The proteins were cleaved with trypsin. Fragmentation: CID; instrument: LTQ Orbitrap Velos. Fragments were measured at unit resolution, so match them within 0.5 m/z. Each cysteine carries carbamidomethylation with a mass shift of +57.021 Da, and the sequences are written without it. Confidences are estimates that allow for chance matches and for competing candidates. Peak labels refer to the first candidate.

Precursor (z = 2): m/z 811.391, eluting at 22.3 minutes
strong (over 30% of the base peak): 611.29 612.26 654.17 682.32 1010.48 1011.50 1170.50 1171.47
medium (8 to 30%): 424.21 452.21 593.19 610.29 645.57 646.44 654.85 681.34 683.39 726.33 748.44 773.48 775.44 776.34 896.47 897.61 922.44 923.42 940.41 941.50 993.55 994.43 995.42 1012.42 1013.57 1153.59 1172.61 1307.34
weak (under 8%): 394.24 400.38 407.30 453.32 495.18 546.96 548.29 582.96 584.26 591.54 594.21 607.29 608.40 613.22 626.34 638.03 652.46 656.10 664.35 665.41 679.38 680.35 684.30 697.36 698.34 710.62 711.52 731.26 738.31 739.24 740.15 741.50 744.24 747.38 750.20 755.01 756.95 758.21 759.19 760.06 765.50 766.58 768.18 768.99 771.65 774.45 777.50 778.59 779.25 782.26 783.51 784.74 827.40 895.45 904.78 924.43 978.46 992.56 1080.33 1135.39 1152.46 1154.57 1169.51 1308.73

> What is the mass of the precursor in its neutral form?
Neutral mass = 2 × (m/z − 1.00728) = 1620.767 Da.

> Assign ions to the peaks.
y6	611.29
y7	682.32
y9	896.47
y10	1010.48
y11	1170.50
y12^2	654.17
b4	452.21
b6	726.33
b7	827.40
b8	940.41
b9	1011.50
y6-18	593.19
y7-18	664.35
y10-18	992.56
y11-17	1153.59
b8-18	922.44
a4	424.21
a5	584.26
a6	698.34
y10-17 or b9-18	993.55
b4 isotope	453.32
y7 isotope	683.39
y9 isotope	897.61
b9 isotope	1012.42
y11-17 isotope	1154.57
y11 isotope	1171.47

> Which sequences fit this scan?
1. SNIHCNTIAPNAGSR(+10) (confidence 0.99)